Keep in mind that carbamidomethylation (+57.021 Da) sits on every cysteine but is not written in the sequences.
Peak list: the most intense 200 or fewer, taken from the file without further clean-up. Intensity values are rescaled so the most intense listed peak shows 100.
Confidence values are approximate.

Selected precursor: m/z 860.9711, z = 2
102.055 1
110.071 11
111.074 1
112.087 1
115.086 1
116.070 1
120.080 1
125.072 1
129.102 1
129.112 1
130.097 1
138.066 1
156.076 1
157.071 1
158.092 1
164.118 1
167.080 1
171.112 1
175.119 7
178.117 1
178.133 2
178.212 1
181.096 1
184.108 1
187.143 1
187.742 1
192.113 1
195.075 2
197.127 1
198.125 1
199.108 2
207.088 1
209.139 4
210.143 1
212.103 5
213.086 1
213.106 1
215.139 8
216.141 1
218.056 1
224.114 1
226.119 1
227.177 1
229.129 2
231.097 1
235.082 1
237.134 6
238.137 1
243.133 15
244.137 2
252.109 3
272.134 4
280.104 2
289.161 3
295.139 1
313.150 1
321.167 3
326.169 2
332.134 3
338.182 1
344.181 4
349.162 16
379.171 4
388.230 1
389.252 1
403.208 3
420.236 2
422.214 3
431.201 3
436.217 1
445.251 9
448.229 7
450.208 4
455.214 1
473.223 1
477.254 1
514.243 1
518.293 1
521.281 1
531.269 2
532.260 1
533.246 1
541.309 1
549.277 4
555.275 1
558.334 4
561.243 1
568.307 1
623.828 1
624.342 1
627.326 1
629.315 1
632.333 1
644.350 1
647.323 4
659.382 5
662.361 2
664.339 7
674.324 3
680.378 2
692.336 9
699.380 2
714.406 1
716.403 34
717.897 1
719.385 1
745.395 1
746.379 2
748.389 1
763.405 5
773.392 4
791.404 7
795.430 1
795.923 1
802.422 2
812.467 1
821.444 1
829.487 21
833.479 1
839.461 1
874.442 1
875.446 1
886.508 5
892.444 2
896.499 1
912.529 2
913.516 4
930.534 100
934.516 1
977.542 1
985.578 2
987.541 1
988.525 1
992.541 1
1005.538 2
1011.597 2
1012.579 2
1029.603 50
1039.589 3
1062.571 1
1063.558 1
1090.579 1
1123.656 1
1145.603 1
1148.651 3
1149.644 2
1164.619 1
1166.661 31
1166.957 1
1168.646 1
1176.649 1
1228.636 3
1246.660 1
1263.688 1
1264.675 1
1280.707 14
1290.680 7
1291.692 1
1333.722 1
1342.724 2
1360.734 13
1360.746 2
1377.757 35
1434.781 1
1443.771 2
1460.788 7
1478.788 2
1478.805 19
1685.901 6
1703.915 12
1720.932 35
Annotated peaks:
175.12	y1 +R
289.16	y2 +N
388.23	y3 +V
445.25	y4 +G
558.33	y5 +I
659.38	y6 +T
716.40	y7 +G
829.49	y8 +L
930.53	y9 +T
1029.60	y10 +V
1166.66	y11 +H
1280.71	y12 +N
1377.76	y13 +P
1478.81	y14 +T
243.13	b2 +LE
344.18	b3 +T
555.28	b5 +PN
692.34	b6 +H
791.40	b7 +V
892.44	b8 +T
1005.54	b9 +L
158.09	y1-NH3
272.13	y2-NH3
541.31	y5-NH3
699.38	y7-NH3
812.47	y8-NH3
912.53	y9-H2O
913.52	y9-NH3
1011.60	y10-H2O
1012.58	y10-NH3
1148.65	y11-H2O
1263.69	y12-NH3
1360.73	y13-NH3
680.38	y13-H2O 2+
1460.79	y14-H2O
795.43	y15-H2O 2+
326.17	b3-H2O
674.32	b6-H2O
773.39	b7-H2O
874.44	b8-H2O
1145.60	b11-H2O
215.14	a2
664.34	a6
763.41	a7
977.54	a9
1720.93	p
171.11	int. LG
181.10	int. TP-H2O
184.11	int. PN-CO
199.11	int. TP
209.14	int. HV-CO
212.10	int. PN
213.09	int. ET-H2O
224.11	int. NH-CO
231.10	int. ET
237.13	int. HV
252.11	int. NH
295.14	int. TPN-H2O
313.15	int. TPN
338.18	int. HVT
349.16	int. PNH
448.23	int. PNHV
450.21	int. TPNH
549.28	int. PNHVT
662.36	int. PNHVTL
102.06	imm E
110.07	imm H
112.09	imm R-NH3
129.11	imm R
111.07	imm H isotope
210.14	int. HV-CO isotope
213.11	int. PN isotope
216.14	a2 isotope
238.14	int. HV isotope
244.14	b2 isotope
875.45	b8-H2O isotope
Best match: LETPNHVTLGTIGVNR
Match confidence: very strong
Molecular formula: C74H125N23O24
Mass error: +0.5 ppm
Bonds covered: 14 of 15
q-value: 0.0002

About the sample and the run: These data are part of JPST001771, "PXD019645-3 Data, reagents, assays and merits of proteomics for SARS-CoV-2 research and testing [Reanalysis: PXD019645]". Sample conditions: material: cells. The protease here was trypsin. Spectra from Orbitrap Fusion Lumos.